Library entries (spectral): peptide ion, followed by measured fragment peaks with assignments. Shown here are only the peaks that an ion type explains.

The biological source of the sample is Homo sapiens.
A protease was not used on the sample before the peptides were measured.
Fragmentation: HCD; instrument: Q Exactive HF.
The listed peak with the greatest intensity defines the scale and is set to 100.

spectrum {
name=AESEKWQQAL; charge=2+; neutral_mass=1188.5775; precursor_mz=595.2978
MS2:
84.045[37] [imm. E-H2O];
84.081[100] [imm. K-NH3];
86.097[99] [imm. L/I];
101.071[29] [imm. Q];
102.056[38] [imm. E];
132.102[58] [y1];
159.092[10] [imm. W];
173.092[59] [a2];
185.129[7] [y2-H2O];
201.087[62] [b2];
203.139[20] [y2];
288.119[8] [b3];
313.188[8] [y3-H2O];
531.258[6] [internal SEKW];
773.435[7] [y6];
859.399[8] [b7];
989.501[7] [y8]
}
Confidence: secure, 99%